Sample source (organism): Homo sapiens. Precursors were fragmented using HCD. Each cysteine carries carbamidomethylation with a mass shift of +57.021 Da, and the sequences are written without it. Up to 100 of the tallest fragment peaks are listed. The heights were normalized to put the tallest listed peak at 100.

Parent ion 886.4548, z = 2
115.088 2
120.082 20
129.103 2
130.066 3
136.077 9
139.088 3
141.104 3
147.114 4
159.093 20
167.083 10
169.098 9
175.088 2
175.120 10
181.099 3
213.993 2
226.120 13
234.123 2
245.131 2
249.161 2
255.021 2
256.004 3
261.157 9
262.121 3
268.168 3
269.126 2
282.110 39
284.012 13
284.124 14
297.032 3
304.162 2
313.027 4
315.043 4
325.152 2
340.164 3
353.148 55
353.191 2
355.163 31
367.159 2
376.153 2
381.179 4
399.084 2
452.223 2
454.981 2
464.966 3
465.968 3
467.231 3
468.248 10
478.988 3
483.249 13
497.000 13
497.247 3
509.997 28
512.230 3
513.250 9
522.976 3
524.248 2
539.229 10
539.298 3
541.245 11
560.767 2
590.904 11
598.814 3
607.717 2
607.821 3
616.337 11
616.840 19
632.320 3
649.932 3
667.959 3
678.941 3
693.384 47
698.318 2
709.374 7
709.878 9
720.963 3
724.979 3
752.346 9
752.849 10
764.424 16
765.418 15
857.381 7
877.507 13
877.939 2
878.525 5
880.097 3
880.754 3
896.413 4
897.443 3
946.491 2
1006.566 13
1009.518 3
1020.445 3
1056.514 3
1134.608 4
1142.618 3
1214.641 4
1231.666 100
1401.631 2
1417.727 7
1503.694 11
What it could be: {"PADAWPQELAPIGHNR": "99%"}
Mods: none | Error: +8.4 ppm | Explained intensity: 42% | Protein: L-dopachrome tautomerase (DCT, P40126) | Location: 413-428 | Observed mass: 1770.895 Da | Order taken from the database: P1-A2, Q7-E8, P11-I12, G13-N15
Assigned peaks:
  1231.666 y11
  693.384 y6
  355.163 b4
  159.093 imm(W)
  764.424 y7
  284.124 b3
  877.507 y8
  483.249 y4
  541.245 b5
  616.337 y11++
  468.248 int PQEL
  175.120 y1
  513.250 a5
  709.878 y12++ 13C
  169.098 b2
  709.374 y12++
  1214.641 y11-NH3
  1134.608 y10
  141.104 a2
  607.821 y11-NH3++
  268.168 int PIG
  877.939 precursor-NH3++